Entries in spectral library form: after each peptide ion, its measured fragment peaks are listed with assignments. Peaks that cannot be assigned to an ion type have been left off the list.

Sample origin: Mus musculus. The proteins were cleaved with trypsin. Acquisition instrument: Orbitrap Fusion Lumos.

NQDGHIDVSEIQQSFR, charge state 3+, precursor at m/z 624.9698
101.072  23 imm(Q)
102.055  32 imm(E)
110.072  64 imm(H)
112.088  8 imm(R-NH3)
120.081  20 imm(F)
158.093  15 y1-NH3
175.120  57 y1
187.109  5 internal-VS
189.089  6 internal-SE-CO
195.089  11 internal-GH
199.072  9 internal-SE-H2O
217.083  12 internal-SE
226.084  10 b2-NH3
242.152  7 internal-IQ
243.110  10 b2
257.126  9 internal-QQ
305.163  15 y2-NH3
310.116  25 internal-DGH
322.190  12 y2
324.169  11 y5-H2O++
392.191  8 y3-NH3
409.223  40 y3
423.201  14 internal-DGHI
519.273  10 y4-H2O
520.254  17 y4-NH3
524.222  17 a5
535.195  11 b5-NH3
537.279  65 y4
552.216  24 b5
647.324  16 y5-H2O
648.311  48 y5-NH3
665.336  100 y5
763.304  12 b7-NH3
778.422  41 y6
780.327  33 b7
862.374  9 b8-NH3
879.402  10 b8
889.469  7 y7-H2O
890.445  6 y7-NH3
907.479  17 y7
948.430  10 b9-H2O
949.404  6 b9-NH3
966.431  5 b9
994.497  20 y8
1077.480  8 b10-H2O
1093.580  15 y9
1095.482  6 b10
1208.597  14 y10
1321.697  7 y11
Reliability: 99%

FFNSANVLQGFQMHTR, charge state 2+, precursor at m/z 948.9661
101.071  7 imm(Q)
110.072  99 imm(H)
120.081  100 imm(F)
175.119  27 y1
255.109  8 internal-NSA-H2O
267.151  51 a2
273.121  9 internal-NSA
276.169  9 y2
295.145  25 b2
333.158  6 internal-QGF
396.199  14 y3-NH3
409.188  11 b3
413.227  12 y3
527.241  7 y4-NH3
544.265  11 y4
672.330  12 y5
763.354  7 b7-NH3
819.386  10 y6
876.420  52 y7
987.456  15 y8-NH3
1004.479  50 y8
1117.562  67 y9
1216.641  20 y10
1330.684  36 y11
1384.691  8 y12-NH3
1401.709  11 y12
1488.756  10 y13
Reliability: 99%